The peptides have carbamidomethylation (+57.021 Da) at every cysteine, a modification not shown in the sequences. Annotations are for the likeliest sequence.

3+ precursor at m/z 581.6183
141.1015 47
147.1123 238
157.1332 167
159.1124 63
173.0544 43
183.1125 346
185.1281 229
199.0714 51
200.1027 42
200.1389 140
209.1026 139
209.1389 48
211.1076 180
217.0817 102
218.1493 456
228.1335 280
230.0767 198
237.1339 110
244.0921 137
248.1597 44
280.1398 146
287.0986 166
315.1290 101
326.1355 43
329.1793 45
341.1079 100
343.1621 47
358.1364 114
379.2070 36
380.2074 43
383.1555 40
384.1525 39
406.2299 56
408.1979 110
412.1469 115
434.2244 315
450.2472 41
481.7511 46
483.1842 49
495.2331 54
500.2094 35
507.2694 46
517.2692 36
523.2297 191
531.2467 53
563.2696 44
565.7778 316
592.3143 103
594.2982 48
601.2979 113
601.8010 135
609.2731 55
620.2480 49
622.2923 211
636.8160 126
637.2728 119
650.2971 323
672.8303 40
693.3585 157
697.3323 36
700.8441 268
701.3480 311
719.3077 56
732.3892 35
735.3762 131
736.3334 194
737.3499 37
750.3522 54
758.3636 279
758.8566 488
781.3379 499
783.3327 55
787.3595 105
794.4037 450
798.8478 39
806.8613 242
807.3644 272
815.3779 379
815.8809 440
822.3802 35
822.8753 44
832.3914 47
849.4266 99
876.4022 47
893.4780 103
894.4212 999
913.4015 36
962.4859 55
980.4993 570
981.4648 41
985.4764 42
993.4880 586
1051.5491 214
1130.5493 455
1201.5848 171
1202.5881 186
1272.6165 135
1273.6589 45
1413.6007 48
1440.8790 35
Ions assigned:
y1 +K: 147.1123
y2 +A: 218.1493
y4 +SE: 434.2244
y5 +E: 563.2696
y6 +S: 650.2971
y7 +M: 781.3379
y8 +L: 894.4212
y9 +V: 993.4880
y10 +H: 1130.5493
y10(2+): 565.7778
y11 +A: 1201.5848
y11(2+): 601.2979
y12 +A: 1272.6165
y12(2+): 636.8160
y14(2+) +GA: 700.8441
y15(2+) +D: 758.3636
y16(2+) +N: 815.3779
b2 +IN: 228.1335
b3 +D: 343.1621
b8: 750.3522
b9 +V: 849.4266
b10(2+) +L: 481.7511
y3-H2O: 329.1793
y4-NH3(2+): 209.1026
y16-NH3(2+): 806.8613
b2-NH3: 211.1076
b3-NH3: 326.1355
b4-NH3: 383.1555
b9-NH3: 832.3914
a2: 200.1389
internal DG: 173.0544
internal SE-H2O: 199.0714
internal GAA: 200.1027
internal HV-CO: 209.1389
internal SE: 217.0817
internal ND: 230.0767
internal HV: 237.1339
internal DGA: 244.0921
internal AAH: 280.1398
internal NDG: 287.0986
internal DGAA: 315.1290
internal NDGA: 358.1364
internal AAHV: 379.2070
y11(2+) 13C: 601.8010
y14(2+) 13C: 701.3480
y16-NH3(2+) 13C: 807.3644
y16(2+) 13C: 815.8809
y11 13C: 1202.5881
Proposed sequence: INDGAAAHVLMSESEAK
Assignment confidence: almost certain
Modified residues: none; Elemental formula: C72H119N21O27S; Precursor mass error: +1.5 ppm; Explained intensity: 64%

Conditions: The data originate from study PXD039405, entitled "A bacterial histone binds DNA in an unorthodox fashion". Conditions of this sample: organism: Bdellovibrio bacteriovorus; material: cells; extract: whole cell extract; method: Q Exactive, HCD, 120 min gradient. The digestion used trypsin. Precursor fragmentation: HCD.